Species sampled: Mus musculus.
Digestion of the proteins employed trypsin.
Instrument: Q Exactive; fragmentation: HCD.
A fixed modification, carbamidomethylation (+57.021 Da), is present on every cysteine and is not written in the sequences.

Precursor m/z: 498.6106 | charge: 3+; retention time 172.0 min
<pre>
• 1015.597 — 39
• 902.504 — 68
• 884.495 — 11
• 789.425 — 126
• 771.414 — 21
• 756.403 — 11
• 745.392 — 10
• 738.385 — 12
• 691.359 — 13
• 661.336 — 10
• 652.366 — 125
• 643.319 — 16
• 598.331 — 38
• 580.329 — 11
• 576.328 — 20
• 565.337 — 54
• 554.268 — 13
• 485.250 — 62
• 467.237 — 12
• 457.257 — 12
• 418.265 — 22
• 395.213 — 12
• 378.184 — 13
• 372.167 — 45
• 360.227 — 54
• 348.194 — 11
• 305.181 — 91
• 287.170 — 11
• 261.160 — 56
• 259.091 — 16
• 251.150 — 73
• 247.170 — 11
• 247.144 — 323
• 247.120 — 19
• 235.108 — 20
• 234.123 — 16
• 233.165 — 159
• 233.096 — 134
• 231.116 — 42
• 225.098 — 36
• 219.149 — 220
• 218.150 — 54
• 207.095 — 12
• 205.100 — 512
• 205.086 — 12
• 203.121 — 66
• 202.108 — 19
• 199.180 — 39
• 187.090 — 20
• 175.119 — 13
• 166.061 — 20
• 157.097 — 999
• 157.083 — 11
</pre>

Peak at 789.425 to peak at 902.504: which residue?
The difference is 113.079, which corresponds to leucine or isoleucine (L/I), residue mass 113.084.

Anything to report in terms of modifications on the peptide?
Negative.

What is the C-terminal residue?
Lysine (K).

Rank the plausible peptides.
TMVFIIHSFLSAK
Probability: 0.99

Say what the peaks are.
a2 205.100, b2 233.096, y7 789.425, y6 652.366, y3 305.181, y8 902.504, int IHSF 485.250, int VFI 360.227, y2 218.150, y5 565.337, int HSF 372.167, y9 1015.597, y4 418.265, y7-H2O 771.414, int MVF 378.184, y7²⁺ 395.213, y8-H2O 884.495, int SFL 348.194, y3-H2O 287.170

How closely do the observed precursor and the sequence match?
The m/z calculates to 498.6110, so the error is -0.8 ppm.

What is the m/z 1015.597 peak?
m/z: 1015.597 | Ion: y9 | Description: the last 9 residues (IIHSFLSAK), charge 1+

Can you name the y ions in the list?
y2, y3, y4, y5, y6, y7, y8 and y9.

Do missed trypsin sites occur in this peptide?
None.